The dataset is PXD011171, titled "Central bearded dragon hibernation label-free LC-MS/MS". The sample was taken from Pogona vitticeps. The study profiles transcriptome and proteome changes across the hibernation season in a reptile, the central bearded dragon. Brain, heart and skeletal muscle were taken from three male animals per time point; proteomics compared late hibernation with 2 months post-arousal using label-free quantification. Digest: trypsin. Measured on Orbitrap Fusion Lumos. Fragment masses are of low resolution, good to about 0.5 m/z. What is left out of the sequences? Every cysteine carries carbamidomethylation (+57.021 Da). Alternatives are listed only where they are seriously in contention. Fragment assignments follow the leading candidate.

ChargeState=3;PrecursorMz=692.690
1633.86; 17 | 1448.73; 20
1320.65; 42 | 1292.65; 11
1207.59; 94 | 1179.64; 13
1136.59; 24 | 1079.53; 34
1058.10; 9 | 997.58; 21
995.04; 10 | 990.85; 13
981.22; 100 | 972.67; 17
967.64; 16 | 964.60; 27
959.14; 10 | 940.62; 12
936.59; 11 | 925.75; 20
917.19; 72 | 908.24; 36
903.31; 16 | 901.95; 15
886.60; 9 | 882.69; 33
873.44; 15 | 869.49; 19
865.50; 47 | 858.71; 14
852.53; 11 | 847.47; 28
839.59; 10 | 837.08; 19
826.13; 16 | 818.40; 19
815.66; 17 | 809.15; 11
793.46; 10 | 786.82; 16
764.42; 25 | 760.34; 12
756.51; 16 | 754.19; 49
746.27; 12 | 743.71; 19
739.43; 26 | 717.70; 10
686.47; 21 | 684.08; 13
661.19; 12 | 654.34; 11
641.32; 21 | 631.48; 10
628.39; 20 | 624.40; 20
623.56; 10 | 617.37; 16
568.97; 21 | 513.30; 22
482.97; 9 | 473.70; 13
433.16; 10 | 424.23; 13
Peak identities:
433.16: b7++
482.97: b8++
568.97: b10++
617.37: b5+
628.39: y6+
661.19: b12++
739.43: y7-NH3+
756.51: y7+
764.42: b6+
847.47: b7-H2O+
852.53: y8-NH3+
865.50: b7+
869.49: y8+
908.24: b17-H2O++
917.19: b17++
940.62: y9+
964.60: b8+
981.22: b18++
997.58: y10+
1079.53: b9+
1136.59: b10+
1207.59: b11+
1320.65: b12+
1448.73: b13+
1633.86: b15+
Putative peptide: RVMTEFTVDGAIQGQKAQP
Probability: 0.99
Elemental formula: C89H146N26O29S; Matched intensity: 56%; Backbone bonds with an ion: 12 of 18; Protein match: NHS-like protein 2 isoform X1 (NHSL2, A0ABM5EW29); Residues: 1176-1194; Protein's organism: Pogona vitticeps; Neutral mass: 2075.048 Da; Order not fixed by the main ion series: R1-E5, G14-Q15, K16-A17